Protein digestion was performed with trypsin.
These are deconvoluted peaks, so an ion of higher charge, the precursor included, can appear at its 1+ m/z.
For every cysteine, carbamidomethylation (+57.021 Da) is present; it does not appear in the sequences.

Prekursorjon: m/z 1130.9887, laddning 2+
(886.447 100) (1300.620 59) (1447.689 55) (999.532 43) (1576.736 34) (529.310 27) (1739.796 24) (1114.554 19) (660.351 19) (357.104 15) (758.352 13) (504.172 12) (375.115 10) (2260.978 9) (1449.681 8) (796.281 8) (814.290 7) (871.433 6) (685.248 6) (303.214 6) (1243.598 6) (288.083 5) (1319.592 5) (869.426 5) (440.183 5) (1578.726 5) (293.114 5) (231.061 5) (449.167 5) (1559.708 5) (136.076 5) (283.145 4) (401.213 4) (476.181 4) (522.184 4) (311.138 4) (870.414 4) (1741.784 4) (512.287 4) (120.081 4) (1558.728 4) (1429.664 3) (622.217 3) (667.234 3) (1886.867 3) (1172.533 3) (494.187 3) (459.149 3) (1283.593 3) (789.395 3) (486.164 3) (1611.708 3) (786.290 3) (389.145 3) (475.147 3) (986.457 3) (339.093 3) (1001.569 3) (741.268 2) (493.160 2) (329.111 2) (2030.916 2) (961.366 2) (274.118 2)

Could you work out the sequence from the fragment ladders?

With a charge of 2+, the precursor at m/z 1130.9887 amounts to 2259.963 Da as a neutral molecule.

The y series goes from the C-terminus, and its starting value is water plus a proton (19.018):
y2 303.214: +284.196 = maybe K + R; order not shown
y4 529.310: +226.096 = maybe E + P; order not shown
y5 660.351: +131.041 = M
y6 789.395: +129.044 = E
y7 886.447: +97.052 = P
y8 999.532: +113.085 = L/I
y9 1114.554: +115.022 = D
y10 1243.598: +129.044 = E
y11 1300.620: +57.022 = G
y12 1447.689: +147.069 = F
y13 1576.736: +129.047 = E
y14 1739.796: +163.060 = Y
y15 1886.867: +147.071 = F
y17 2030.916: +144.049 = maybe G + S; order not shown
How far from the last y ion to MH+? 230.05 = maybe D + D

b series, N-terminal end first, starting from the mass of a proton (1.007):
b2 231.061: +230.054 = maybe D + D
b3 288.083: +57.022 = G
b4 375.115: +87.032 = S
b5 522.184: +147.069 = F
b6 685.248: +163.064 = Y
b7 814.290: +129.042 = E
b8 961.366: +147.076 = F

From these steps alone: <gap 230.054>GSFYEFGEDLPEM<gap 226.096><gap 284.196>. L = Leu or Ile.

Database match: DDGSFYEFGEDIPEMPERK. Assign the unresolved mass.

DD accounts for the 230.054 gap (calc. 230.054).
PE accounts for the 226.096 gap (calc. 226.095).
RK accounts for the 284.196 gap (calc. 284.196).
Its calculated mass is 2259.963 Da, and the precursor gives 2259.963.

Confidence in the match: 0.99
Ion assignments: {"y2": 303.214, "y4": 529.310, "y5": 660.351, "y6": 789.395, "y7": 886.447, "y8": 999.532, "y9": 1114.554, "y10": 1243.598, "y11": 1300.620, "y12": 1447.689, "y13": 1576.736, "y14": 1739.796, "y15": 1886.867, "y17": 2030.916, "b2": 231.061, "b3": 288.083, "b4": 375.115, "b5": 522.184, "b6": 685.248, "b7": 814.290, "b8": 961.366, "y4-NH3": 512.287, "y7-NH3": 869.426, "y11-NH3": 1283.593, "y13-H2O": 1558.728, "y13-NH3": 1559.708, "b4-H2O": 357.104, "b5-H2O": 504.172, "b6-H2O": 667.234, "b7-H2O": 796.281, "a5": 494.187, "a7": 786.290, "precursor": 2260.978, "internal FY-CO": 283.145, "internal YE": 293.114, "internal FY": 311.138, "internal FYE": 440.183, "internal FGED": 449.167, "imm F": 120.081, "imm Y": 136.076}